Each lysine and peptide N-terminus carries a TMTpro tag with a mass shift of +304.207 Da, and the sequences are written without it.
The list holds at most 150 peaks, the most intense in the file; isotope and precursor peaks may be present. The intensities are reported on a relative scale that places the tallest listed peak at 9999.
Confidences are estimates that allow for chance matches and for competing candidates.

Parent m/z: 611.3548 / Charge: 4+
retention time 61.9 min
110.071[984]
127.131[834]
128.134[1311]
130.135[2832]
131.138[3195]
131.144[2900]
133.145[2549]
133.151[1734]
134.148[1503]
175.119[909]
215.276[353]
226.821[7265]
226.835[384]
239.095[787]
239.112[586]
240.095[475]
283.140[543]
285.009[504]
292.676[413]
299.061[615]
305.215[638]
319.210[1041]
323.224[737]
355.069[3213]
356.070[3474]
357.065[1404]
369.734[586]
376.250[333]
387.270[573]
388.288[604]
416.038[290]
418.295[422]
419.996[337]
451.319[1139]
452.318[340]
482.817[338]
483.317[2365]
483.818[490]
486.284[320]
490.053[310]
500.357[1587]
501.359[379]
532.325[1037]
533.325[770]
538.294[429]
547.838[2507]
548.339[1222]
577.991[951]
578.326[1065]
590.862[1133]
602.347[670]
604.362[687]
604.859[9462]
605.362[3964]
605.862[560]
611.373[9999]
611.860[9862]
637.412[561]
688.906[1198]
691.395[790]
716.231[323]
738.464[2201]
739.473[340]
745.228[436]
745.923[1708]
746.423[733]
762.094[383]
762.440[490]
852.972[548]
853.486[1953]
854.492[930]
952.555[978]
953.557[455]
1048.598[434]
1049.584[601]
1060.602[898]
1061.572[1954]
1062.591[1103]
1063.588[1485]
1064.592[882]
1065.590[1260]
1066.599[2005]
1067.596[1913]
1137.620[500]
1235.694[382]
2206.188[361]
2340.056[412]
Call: IDKENPANVDTHLVLR - high
Theoretical neutral mass: 2441.3888 Da; Error: +0.5 ppm; Matched intensity: 49%; Backbone bonds with an ion: 12 of 15; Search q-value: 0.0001; Source protein: Uncharacterized protein (Bd1351, Q6MNA9); Protein's organism: Bdellovibrio bacteriovorus; Neutral mass: 2441.390 Da; Residues whose order the peaks leave open: D2-K3, P6-A7, V14-L15
Explained peaks: 175.119 y1 +R, 387.270 y3 +VL, 500.357 y4 +L, 637.412 y5 +H, 319.210 y5++, 738.464 y6 +T, 369.734 y6++, 853.486 y7 +D, 952.555 y8 +V, 1066.599 y9 +N, 418.295 b1 +I, 483.317 b3++ +DK, 547.838 b4++ +E, 604.859 b5++ +N, 688.906 b7++ +PA, 745.923 b8++ +N, 852.972 b10++ +VD, 239.112 internal TH, 283.140 internal NPA, 548.339 internal DK, 110.071 H immonium, 305.215 intact tag, 127.131 reporter, 128.134 reporter, 130.135 reporter, 131.138 reporter, 131.144 reporter, 133.145 reporter, 133.151 reporter, 134.148 reporter, 483.818 b3++ isotope, 501.359 y4 isotope, 605.362 b5++ isotope, 605.862 b5++ 2nd isotope, 739.473 y6 isotope, 746.423 b8++ isotope, 854.492 y7 isotope, 953.557 y8 isotope, 1067.596 y9 isotope

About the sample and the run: Taxonomy: Bdellovibrio bacteriovorus HD100. Conditions of this sample: strain: HD100 and K-12 MG1655; material: cell pellet; genotype: wild type; medium: Ca/HEPES buffer. Digestion protease: trypsin. The spectra were recorded on Orbitrap Fusion Lumos.